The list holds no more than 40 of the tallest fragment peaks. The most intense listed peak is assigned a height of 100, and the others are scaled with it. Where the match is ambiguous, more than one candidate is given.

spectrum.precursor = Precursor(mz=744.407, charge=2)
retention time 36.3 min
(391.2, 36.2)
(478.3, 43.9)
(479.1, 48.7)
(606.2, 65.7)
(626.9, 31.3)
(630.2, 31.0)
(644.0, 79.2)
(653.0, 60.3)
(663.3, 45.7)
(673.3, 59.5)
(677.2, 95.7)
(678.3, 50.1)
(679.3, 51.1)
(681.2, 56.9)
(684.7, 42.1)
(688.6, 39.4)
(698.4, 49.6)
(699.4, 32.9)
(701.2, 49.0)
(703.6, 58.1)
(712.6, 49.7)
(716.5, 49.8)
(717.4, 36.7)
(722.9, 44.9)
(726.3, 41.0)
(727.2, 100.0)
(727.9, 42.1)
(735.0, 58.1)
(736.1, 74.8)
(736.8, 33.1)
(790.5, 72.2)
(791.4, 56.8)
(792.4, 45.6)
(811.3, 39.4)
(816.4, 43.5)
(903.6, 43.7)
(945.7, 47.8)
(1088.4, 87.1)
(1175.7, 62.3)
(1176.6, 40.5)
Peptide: IAQSGQIIAQSM[+15.9949]PK 0.99
Mods: oxidation on M12
Molecular formula: C63H110N18O21S
Theoretical neutral mass: 1486.7814 Da
Bonds covered: 8 of 13
Order not fixed by the main ion series: I1-Q3, G5-Q6, M12-K14
Assigned peaks: y6 = 677.2; y10 = 1088.4; y7 = 790.5; y5 = 606.2; y11 = 1175.7; y6 isotope = 678.3; b7 = 698.4; y4 = 478.3; y8 = 903.6; y11 isotope = 1176.6; b8 = 811.3; y3 = 391.2

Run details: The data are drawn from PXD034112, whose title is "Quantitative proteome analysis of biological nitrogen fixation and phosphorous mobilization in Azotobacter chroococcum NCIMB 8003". Recorded for this sample: organism: Azotobacter chroococcum; strain: NCIMB 8003; material: cells. Proteins were proteolysed with trypsin. Spectra were acquired by CID fragmentation; the instrument was Orbitrap Fusion. Fragment tolerance: 0.5 m/z.